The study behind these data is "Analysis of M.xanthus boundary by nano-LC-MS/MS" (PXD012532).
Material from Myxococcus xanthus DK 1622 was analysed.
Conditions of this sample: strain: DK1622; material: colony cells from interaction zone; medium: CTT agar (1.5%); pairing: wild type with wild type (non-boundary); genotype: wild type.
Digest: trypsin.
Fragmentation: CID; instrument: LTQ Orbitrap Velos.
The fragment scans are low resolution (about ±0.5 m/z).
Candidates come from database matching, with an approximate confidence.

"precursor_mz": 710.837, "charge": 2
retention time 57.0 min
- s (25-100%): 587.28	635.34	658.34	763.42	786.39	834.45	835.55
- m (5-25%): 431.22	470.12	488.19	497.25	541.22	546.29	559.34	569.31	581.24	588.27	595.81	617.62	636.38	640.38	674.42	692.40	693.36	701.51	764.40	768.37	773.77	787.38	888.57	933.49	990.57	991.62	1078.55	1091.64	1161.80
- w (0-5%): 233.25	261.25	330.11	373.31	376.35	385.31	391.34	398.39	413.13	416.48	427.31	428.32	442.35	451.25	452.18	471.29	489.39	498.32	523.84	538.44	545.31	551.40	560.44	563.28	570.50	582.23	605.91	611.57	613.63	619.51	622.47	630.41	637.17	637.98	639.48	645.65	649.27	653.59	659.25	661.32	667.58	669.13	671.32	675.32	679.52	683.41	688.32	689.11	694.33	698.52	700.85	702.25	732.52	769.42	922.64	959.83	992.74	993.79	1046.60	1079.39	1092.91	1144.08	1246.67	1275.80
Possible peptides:
1) DDVTGVAQPSFER: high, 99%
Mods: none
Monoisotopic mass: 1419.6630 Da
Bonds covered: 10 of 12
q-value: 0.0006
Protein: DUF1302 domain-containing protein (MXAN_2659, Q1D8Z5)
Location: 485-497
Taxon: Myxococcus xanthus
Order not shown by the fragments: F11-E12
Fragment matches: b(3) at 330.11, b(4) at 431.22, y(3) at 451.25, b(5)-H2O at 470.12, b(5)-H2O iso1 at 471.29, b(5) at 488.19, y(4) at 538.44, y(10)++ at 546.29, a(6) at 559.34, b(6)-H2O at 569.31, b(6)-H2O iso1 at 570.50, b(6) at 587.28, b(6) iso1 at 588.27, y(11)++ at 595.81, y(5) at 635.34, y(5) iso1 at 636.38, b(7)-H2O at 640.38, b(7) at 658.34, b(7) iso1 at 659.25, y(6) at 763.42, y(6) iso1 at 764.40, b(8)-H2O at 768.37, b(8) at 786.39, b(8) iso1 at 787.38, y(7) at 834.45, y(7) iso1 at 835.55, y(8) at 933.49, y(9) at 990.57, y(9) iso1 at 991.62, y(10) at 1091.64, b(12) at 1246.67